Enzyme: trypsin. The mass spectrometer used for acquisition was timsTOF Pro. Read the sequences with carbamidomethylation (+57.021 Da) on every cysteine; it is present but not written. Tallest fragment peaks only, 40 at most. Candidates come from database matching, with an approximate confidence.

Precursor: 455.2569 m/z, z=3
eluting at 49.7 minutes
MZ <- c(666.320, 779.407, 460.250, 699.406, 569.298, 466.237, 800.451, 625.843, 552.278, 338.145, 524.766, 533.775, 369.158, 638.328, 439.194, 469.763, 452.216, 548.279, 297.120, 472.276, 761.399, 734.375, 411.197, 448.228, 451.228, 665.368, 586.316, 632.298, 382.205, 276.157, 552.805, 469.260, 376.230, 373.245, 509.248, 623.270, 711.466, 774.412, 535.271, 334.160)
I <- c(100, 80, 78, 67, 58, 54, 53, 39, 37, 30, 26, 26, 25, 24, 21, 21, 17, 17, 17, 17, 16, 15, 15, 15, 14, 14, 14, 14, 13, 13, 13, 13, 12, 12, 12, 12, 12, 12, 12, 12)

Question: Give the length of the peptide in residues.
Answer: 12 residues long.

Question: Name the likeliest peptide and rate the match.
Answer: {"LLAEHTLNPVEK": "99%"}

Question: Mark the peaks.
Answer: 276.157 [y2], 472.276 [y4], 586.316 [y5], 699.406 [y6], 800.451 [y7], 469.260 [y8^2], 533.775 [y9^2], 569.298 [y10^2], 625.843 [y11^2], 665.368 [b6], 460.250 [y8-H2O^2], 524.766 [y9-H2O^2], 338.145 [int AEH], 439.194 [int AEHT], 451.228 [int LAEH]

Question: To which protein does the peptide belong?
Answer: Uncharacterized FAD-binding protein C1783.01 (SPAC1783.01, Q9US28), residues 284 to 295.

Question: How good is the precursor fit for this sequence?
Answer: The error is -1.4 ppm relative to the theoretical m/z of 455.2575.

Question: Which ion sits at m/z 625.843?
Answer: Identity of m/z 625.843: y11^2 - the last 11 residues (LAEHTLNPVEK), charge 2+.